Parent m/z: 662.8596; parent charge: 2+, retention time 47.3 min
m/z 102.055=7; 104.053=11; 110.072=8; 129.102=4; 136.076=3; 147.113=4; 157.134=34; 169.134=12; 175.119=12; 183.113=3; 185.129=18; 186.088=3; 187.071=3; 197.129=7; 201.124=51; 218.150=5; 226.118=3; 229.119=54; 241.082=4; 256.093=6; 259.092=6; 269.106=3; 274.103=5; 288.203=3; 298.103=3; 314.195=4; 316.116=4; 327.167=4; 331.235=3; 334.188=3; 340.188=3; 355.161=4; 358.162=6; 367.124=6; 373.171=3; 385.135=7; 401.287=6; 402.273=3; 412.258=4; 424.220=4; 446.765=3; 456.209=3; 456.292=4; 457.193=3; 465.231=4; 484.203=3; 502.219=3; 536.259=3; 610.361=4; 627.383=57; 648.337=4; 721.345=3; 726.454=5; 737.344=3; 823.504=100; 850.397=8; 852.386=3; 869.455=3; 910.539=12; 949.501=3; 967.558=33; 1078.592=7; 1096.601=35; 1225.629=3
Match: VEEGSPVPELLR, probability 99%
Molecular formula: C58H97N15O20
Calculated mass: 1323.7034 Da
Intensity explained: 71%
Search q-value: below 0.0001
Observed mass: 1323.705 Da
Residues the ladder does not order: V1-E2, P8-E9
Ion assignments: Imm-E = 102.055, int PV-CO = 169.134, y1+ = 175.119, int EG = 187.071, int PV = 197.129, a2+ = 201.124, b2+ = 229.119, int EE-H2O = 241.082, int EGS-H2O = 256.093, int EE = 259.092, int EGS = 274.103, y2+ = 288.203, int EEG-H2O = 298.103, int EEG = 316.116, int PEL = 340.188, b3+ = 358.162, y3+ = 401.287, y7++ = 412.258, y8-H2O++ = 446.765, b5-H2O+ = 484.203, b5+ = 502.219, y5-NH3+ = 610.361, y5+ = 627.383, y6+ = 726.454, y7+ = 823.504, y8+ = 910.539, y9+ = 967.558, y10-H2O+ = 1078.592, y10+ = 1096.601

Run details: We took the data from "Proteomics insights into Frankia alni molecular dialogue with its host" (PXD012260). Species of origin: Frankia alni ACN14a. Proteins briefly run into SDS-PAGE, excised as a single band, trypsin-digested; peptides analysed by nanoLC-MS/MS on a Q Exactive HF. Sample details: strain: ACN14a. Digestion: trypsin.